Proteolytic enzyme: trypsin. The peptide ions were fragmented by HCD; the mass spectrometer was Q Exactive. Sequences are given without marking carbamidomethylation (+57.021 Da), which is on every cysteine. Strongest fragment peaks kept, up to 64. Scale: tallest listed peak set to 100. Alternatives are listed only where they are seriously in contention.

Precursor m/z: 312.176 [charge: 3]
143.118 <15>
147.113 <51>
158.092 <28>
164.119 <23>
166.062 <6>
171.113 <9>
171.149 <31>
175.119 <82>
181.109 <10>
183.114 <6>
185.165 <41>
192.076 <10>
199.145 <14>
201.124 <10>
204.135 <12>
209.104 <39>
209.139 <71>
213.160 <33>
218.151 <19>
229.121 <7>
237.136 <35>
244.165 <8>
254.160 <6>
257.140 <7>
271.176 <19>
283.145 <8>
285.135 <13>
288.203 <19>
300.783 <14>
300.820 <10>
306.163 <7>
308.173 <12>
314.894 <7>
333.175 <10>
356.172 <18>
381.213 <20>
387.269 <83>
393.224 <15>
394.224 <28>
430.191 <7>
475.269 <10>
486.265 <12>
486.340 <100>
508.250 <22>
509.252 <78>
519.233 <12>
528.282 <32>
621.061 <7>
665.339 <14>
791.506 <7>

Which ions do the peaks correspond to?
147.113	y1
218.151	y2
381.213	y3
528.282	y4
665.339	y5
333.175	y5^2+
199.145	b2
201.124	y2-17
171.149	a2

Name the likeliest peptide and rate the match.
VVAHFYAK - 99%